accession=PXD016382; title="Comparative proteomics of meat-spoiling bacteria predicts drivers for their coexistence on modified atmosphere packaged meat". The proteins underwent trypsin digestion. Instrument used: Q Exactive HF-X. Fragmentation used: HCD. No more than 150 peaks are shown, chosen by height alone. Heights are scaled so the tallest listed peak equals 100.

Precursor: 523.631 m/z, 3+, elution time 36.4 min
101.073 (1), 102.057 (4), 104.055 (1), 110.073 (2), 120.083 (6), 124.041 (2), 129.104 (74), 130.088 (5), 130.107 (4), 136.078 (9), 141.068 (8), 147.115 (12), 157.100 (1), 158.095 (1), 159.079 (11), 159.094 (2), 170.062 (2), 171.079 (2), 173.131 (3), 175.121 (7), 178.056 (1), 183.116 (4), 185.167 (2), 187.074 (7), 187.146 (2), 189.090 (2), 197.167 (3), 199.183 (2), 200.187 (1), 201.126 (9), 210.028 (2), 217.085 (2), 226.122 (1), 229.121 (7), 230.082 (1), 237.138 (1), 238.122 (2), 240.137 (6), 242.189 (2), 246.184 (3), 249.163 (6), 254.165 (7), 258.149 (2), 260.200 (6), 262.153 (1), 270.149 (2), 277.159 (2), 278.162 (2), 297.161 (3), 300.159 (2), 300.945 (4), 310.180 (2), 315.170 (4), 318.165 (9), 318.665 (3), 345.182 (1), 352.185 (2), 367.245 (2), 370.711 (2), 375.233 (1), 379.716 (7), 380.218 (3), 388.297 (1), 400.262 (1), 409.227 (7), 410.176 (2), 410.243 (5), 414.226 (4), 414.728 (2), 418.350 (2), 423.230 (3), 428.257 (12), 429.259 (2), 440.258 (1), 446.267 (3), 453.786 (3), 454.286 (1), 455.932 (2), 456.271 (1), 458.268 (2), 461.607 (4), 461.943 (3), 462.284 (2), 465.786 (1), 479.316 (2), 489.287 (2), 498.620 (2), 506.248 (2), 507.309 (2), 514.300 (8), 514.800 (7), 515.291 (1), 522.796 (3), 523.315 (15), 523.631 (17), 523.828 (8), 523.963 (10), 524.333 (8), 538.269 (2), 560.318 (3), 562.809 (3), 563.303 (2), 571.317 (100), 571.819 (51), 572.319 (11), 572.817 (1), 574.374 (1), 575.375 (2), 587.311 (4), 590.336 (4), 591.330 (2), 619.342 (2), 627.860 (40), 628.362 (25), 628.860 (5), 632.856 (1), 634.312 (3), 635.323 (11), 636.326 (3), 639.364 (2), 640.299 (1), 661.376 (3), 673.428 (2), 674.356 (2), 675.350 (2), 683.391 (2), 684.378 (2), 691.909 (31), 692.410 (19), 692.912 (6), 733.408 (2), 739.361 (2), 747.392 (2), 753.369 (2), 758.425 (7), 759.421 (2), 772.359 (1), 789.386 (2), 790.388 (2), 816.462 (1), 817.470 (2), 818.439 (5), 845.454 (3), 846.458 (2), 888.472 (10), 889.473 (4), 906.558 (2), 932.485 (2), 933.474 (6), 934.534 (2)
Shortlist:
- GEKIPRPGVPESFR (0.99)
Modified residues: none | Chemical formula: C70H113N21O20 | Monoisotopic mass: 1567.8471 Da | Explained intensity: 64% | Backbone bonds with an ion: 8 of 13 | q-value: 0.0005 | Protein match: DNA-directed RNA polymerase subunit beta (rpoB, A0AAW8RC42) | Position in protein: 1115-1128 | Species: Carnobacterium divergens | Neutral mass: 1567.871 Da | Order not shown by the fragments: G1-E2, P5-R6, P7-V9, S12-F13
Fragment matches: 102.057 immonium E; 120.083 immonium F; 129.104 internal GV-CO; 130.107 internal GV-CO M+1; 157.100 internal GV; 158.095 y1-NH3; 159.079 a2; 175.121 y1; 187.074 b2; 189.090 internal ES-CO; 217.085 internal ES; 240.137 internal EK-H2O; 242.189 internal KI; 254.165 internal PR; 258.149 internal EK; 297.161 b3-H2O; 315.170 b3; 318.165 y5++; 318.665 y5++ M+1; 400.262 a4; 409.227 y3; 410.243 b4-H2O; 428.257 b4; 429.259 b4 M+1; 461.607 y12+++; 461.943 y12+++ M+1; 507.309 internal PRPGV; 523.631 precursor+++; 523.963 precursor+++ M+1; 538.269 y4; 562.809 y10-NH3++; 571.317 y10++; 571.819 y10++ M+1; 572.319 y10++ M+2; 572.817 y10++ M+3; 619.342 y11-NH3++; 627.860 y11++; 628.362 y11++ M+1; 628.860 y11++ M+2; 635.323 y5; 636.326 y5 M+1; 683.391 y12-NH3++; 691.909 y12++; 692.410 y12++ M+1; 692.912 y12++ M+2; 888.472 y8; 889.473 y8 M+1